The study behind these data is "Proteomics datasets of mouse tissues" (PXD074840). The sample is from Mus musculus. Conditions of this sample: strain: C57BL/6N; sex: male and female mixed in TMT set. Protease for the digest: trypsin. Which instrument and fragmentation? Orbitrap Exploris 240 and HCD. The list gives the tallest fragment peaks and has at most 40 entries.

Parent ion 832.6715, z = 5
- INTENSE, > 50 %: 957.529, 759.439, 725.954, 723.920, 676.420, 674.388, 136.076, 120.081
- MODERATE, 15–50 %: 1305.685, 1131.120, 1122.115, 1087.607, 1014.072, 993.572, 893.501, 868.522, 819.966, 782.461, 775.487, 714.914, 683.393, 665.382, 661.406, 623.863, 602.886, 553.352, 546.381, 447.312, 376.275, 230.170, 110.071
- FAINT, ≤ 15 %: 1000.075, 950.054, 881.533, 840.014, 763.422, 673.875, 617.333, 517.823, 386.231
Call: VSVEIEK(tmt)PREELFQLFSYGEVVFVSK(tmt)DVAK(tmt) - secure
Theoretical neutral mass: 4158.3225 Da
Error: -0.3 ppm
Backbone bonds with an ion: 18 of 29
Source protein: Ketohexokinase (Khk, P97328)
Location: 168-197
Neutral mass: 4158.321 Da
Identified fragments: y8 2+ at 676.42 | b14 2+ at 957.53 | immonium F at 120.08 | y9 2+ at 725.95 | immonium Y at 136.08 | b15 2+ at 1014.07 | whole tag at 230.17 | b13 2+ at 893.50 | y12 2+ at 868.52 | y7 2+ at 602.89 | y6 2+ at 553.35 | y2 at 447.31 | b16 2+ at 1087.61 | b17-H2O 2+ at 1122.12 | y1 at 376.28 | b20 2+ at 1305.69 | y14 2+ at 993.57 | y3 at 546.38 | y10 2+ at 775.49 | b17 2+ at 1131.12 | b12 2+ at 819.97 | y4 at 661.41 | y11 2+ at 840.01 | y13 2+ at 950.05 | b11 2+ at 763.42